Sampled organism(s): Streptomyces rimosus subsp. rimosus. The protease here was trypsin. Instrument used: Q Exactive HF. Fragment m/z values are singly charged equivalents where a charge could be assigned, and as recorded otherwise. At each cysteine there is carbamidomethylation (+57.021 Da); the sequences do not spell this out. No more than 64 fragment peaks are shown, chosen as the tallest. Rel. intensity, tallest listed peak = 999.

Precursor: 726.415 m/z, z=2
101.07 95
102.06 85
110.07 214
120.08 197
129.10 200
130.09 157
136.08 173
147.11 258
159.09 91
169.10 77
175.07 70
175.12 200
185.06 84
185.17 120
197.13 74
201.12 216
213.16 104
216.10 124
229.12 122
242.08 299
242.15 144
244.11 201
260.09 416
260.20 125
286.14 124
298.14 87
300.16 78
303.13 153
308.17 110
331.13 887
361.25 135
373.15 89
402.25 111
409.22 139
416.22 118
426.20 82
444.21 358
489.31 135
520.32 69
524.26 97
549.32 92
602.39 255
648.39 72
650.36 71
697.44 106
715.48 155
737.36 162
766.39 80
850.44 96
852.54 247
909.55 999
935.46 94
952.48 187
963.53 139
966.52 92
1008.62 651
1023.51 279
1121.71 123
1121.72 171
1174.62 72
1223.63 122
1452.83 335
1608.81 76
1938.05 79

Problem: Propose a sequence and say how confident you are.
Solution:
- DSGALVGHILQTLK (0.99)

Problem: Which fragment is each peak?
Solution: {"101.07": "imm. Q", "110.07": "imm. H", "129.10": "y1-H2O", "130.09": "y1-NH3", "147.11": "y1", "175.07": "a2", "185.06": "b2-H2O", "185.17": "int LV-CO", "213.16": "int LV", "216.10": "int SGA", "242.08": "b3-H2O", "242.15": "int LQ", "260.09": "b3", "260.20": "y2", "303.13": "a4", "308.17": "int GHI", "331.13": "b4", "361.25": "y3", "416.22": "a5", "426.20": "b5-H2O", "444.21": "b5", "489.31": "y4", "602.39": "y5", "715.48": "y6", "737.36": "b8", "850.44": "b9", "852.54": "y7", "909.55": "y8", "963.53": "b10", "1008.62": "y9", "1121.71": "y10", "1174.62": "b12-H2O"}

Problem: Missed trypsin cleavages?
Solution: The peptide contains none.

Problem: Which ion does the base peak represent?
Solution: For m/z 909.55, the assignment is y8: the last 8 residues (GHILQTLK), charge 1+.